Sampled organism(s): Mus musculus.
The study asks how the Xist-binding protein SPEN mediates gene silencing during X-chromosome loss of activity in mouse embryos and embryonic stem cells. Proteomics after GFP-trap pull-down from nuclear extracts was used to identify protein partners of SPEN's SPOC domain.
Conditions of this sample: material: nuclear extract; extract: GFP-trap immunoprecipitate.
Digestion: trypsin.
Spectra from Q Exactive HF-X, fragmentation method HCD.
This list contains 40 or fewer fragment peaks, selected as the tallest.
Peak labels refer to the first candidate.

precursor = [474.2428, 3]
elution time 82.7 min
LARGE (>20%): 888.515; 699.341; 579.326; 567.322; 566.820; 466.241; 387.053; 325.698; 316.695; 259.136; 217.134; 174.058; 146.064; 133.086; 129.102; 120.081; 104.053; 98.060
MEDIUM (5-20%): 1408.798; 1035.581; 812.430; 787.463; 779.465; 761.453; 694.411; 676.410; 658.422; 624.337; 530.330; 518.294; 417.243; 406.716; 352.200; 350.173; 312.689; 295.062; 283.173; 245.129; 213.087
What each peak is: 417.243 [y3] | 530.330 [y4] | 658.422 [y5] | 787.463 [y6] | 888.515 [y7] | 1035.581 [y8] | 518.294 [y8^2] | 566.820 [y9^2] | 624.337 [y10^2] | 174.058 [b1] | 146.064 [a1] | 213.087 [internal-DP] | 217.134 [internal-PF-CO] | 245.129 [internal-PF] | 104.053 [imm M] | 120.081 [imm F] | 567.322 [y9^2 M+1]
Suggested sequence: (ac)-MDPFTEKLLER, 99%
PTMs: acetylation on the N-terminus
Elemental formula: C63H101N15O20S
Monoisotopic mass: 1419.7068 Da
Intensity explained: 57%
Cleavages seen: 8 of 10
Protein's organism: Mus musculus
Precursor neutral mass: 1419.707 Da
Stretches of unproven order: L9-R11